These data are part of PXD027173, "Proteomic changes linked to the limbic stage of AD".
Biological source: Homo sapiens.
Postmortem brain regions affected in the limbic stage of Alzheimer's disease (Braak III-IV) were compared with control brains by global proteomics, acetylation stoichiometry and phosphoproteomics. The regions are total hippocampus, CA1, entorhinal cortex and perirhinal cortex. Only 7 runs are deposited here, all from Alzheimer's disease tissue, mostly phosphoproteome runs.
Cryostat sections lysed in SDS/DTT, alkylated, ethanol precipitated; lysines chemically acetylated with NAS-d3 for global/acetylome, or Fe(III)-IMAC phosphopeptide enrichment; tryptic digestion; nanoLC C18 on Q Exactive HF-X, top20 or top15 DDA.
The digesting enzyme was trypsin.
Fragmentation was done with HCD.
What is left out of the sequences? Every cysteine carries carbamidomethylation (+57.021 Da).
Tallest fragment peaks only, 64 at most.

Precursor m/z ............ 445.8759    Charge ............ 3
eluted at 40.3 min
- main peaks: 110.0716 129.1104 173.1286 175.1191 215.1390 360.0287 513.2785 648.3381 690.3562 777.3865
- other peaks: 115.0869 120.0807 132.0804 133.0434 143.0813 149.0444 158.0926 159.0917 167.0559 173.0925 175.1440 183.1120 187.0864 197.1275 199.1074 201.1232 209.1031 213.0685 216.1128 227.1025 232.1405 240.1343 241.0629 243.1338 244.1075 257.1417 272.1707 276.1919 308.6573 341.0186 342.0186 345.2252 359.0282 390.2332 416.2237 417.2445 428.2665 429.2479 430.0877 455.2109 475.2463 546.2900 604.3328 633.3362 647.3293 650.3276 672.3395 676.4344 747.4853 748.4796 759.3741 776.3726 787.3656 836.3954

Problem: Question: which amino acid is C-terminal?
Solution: Arginine [R].

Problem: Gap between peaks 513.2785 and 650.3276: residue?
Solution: The peaks are 137.0491 apart, matching histidine (H) with residue mass 137.0589.

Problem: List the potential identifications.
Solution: CPELDAHPSGPR, 0.99

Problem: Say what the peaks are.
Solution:
* 175.1191 = y1 +R
* 272.1707 = y2 +P
* 416.2237 = y4 +SG
* 513.2785 = y5 +P
* 257.1417 = y5^2+
* 650.3276 = y6 +H
* 836.3954 = y8 +DA
* 475.2463 = y9^2+ +L
* 158.0926 = y1-NH3
* 133.0434 = a1
* 110.0716 = H immonium
Probably co-isolated: LETEIER [z=2] - b2 243.1338, y3 417.2445, y4 546.2900, y5 647.3293, y6 776.3726